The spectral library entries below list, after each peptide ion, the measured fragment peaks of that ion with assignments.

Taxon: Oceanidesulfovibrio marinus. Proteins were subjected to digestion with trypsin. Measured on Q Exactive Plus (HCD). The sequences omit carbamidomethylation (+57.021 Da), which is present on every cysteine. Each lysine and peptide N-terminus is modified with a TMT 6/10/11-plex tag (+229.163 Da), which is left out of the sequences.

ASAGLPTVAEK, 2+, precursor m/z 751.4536
101.071 40
110.071 34
166.061 24
175.119 44
207.123 21
229.118 21
230.170 83 tag ion
235.118 67
244.092 43
301.206 30 b1
341.144 34
376.275 49 y1
377.643 27
419.237 46
424.230 31
467.763 100
483.311 24
487.298 49
516.297 31 b4
547.310 36
554.349 37
576.354 26 y3
586.367 35
601.384 24 a5
618.347 57
629.381 73 b5
667.430 23
700.409 68
729.733 41
730.069 30
731.430 29
782.459 50
846.459 29
873.523 81 y6
910.516 27
934.521 98
974.516 23
1049.542 22
1253.677 24
1344.776 23
Assignment confidence: very high, 99%